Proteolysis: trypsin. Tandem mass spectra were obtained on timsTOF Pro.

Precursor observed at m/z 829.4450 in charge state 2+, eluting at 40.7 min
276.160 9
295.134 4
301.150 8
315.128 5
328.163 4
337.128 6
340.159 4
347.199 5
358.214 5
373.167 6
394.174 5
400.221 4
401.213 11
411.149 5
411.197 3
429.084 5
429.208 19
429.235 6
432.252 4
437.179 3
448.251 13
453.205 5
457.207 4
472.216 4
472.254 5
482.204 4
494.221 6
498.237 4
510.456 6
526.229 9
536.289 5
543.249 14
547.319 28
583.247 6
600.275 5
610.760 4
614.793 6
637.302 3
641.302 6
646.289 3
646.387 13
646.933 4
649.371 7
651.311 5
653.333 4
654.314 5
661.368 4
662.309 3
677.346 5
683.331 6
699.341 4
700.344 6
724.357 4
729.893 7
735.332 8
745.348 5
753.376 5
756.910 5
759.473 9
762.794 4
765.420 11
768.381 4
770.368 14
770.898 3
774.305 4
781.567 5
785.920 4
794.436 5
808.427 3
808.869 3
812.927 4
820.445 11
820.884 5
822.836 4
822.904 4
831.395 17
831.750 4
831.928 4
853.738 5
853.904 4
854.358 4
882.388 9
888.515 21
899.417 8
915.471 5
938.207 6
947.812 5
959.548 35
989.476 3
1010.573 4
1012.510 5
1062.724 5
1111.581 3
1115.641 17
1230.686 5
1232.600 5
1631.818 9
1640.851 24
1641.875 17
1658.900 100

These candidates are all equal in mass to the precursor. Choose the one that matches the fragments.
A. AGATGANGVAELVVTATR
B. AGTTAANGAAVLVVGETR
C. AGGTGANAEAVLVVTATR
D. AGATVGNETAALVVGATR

The answer is AGATGANGVAELVVTATR, option A. How many b and y ions match? 19 for A, 1 for B, 10 for C and 5 for D.

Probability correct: 99%
Annotated peaks: 301.15 b4, 340.16 b5-H2O, 347.20 y3, 401.21 a6, 411.20 b6-H2O, 429.21 b6, 448.25 y4, 526.23 b7-NH3, 543.25 b7, 547.32 y5, 583.25 b8-NH3, 600.28 b8, 646.39 y6, 699.34 b9, 729.89 y15^2, 756.91 y16-NH3^2, 759.47 y7, 765.42 y16^2, 770.37 b10, 820.45 p-H2O^2, 882.39 b11-NH3, 888.52 y8, 899.42 b11, 959.55 y9, 1012.51 b12, 1111.58 b13, 1115.64 y11